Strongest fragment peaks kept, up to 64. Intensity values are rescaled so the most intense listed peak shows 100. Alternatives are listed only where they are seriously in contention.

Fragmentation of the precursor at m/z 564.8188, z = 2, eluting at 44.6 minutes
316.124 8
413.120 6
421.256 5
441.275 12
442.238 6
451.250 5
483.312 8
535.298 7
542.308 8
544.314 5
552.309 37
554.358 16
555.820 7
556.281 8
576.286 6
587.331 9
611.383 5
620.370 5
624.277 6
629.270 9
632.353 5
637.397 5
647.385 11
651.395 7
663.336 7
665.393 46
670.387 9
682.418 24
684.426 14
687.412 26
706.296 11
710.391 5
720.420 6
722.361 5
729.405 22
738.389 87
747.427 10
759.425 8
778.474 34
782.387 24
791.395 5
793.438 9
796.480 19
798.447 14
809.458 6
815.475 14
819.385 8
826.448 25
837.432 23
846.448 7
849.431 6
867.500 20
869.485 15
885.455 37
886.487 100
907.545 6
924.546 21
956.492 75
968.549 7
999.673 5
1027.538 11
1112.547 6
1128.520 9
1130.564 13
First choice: ELAQKLLQW
Match probability: 0.99
Mods: none
Elemental formula: C53H85N13O14
Calculated monoisotopic mass: 1127.6339 Da
Explained intensity: 38%
Cleavages seen: 5 of 8
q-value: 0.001
Taxon: Homo sapiens
Stretches of unproven order: E1-L2, K5-L7
Ion assignments: y7 at 886.487, b6-H2O at 665.393, b5-H2O at 552.309, b7-H2O at 778.474, y5 at 687.412, b8 at 924.546, b7 at 796.480, y7-NH3 at 869.485, y6-NH3 at 798.447, y6 at 815.475, internal LAQK at 441.275, y5-NH3 at 670.387, y4-NH3 at 542.308, y2-NH3 at 316.124, p-H2O^2 at 555.820, b4 at 442.238, b8-NH3 at 907.545

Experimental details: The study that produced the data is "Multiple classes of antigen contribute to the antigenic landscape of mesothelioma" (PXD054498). Organism(s): Homo sapiens. Sample conditions: material: pleural effusion cells; clinical group: epithelioid malignant pleural mesothelioma; extract: HLA class I peptides (W6/32 immunoprecipitation). Proteolytic digestion was not part of the sample preparation. Mass spectrometer: Bruker Daltonics timsTOF series.